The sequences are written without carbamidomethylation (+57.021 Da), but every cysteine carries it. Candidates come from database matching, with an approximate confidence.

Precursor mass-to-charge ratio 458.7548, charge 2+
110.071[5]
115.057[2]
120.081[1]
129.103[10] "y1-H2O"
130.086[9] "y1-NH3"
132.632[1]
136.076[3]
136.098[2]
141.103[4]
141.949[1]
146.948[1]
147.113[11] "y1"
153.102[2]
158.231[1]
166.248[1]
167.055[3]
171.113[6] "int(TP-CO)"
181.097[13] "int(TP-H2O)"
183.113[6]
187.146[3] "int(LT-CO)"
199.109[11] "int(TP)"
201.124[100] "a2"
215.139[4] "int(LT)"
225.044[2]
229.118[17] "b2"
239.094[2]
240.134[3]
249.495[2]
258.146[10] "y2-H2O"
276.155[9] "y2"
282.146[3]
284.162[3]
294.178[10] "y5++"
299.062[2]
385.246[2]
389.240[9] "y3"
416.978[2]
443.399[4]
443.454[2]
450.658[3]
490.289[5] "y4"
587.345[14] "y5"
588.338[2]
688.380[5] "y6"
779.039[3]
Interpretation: DLTPTIEK (prob. 0.99)
Mods: none; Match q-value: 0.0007

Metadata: Experimental condition: material: cell pellet. The proteins underwent trypsin digestion. The instrument was Q Exactive.